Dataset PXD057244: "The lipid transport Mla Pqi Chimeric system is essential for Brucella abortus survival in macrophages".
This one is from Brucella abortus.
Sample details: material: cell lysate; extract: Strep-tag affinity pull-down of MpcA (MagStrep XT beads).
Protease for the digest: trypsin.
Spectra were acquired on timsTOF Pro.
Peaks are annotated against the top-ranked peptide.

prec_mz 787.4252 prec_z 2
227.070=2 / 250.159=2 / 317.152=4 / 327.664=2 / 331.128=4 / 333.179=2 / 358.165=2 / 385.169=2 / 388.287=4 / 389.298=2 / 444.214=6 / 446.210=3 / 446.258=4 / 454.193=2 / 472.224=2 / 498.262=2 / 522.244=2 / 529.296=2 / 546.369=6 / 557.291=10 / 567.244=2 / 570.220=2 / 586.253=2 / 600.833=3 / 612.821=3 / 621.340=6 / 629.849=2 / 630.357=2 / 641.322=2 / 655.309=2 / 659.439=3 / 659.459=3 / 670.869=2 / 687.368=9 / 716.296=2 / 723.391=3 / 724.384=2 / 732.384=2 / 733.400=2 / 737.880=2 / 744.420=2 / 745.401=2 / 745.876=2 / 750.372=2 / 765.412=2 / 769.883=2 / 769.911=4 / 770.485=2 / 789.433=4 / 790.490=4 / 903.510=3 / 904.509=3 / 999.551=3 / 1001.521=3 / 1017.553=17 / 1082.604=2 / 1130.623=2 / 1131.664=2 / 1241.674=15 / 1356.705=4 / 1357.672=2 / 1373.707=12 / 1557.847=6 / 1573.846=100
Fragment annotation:
- y3, 388.287
- y5, 546.369
- y6, 659.439
- y8, 903.510
- y9, 1017.553
- y10, 1130.623
- y11^2, 629.849
- y12, 1373.707
- y12^2, 687.368
- b4, 444.214
- b5, 557.291
- y7-H2O, 770.485
- y9-H2O, 999.551
- y11-NH3, 1241.674
- y11-NH3^2, 621.340
- y12-NH3, 1356.705
- a5, 529.296
- prec, 1573.846
Candidate sequences:
1) SLDQLNDELGTLKK, probability 0.99
Molecular formula: C67H116N18O25; Bonds covered: 8 of 13; Residues the ladder does not order: S1-L2, D7-E8, G10-T11, L12-K14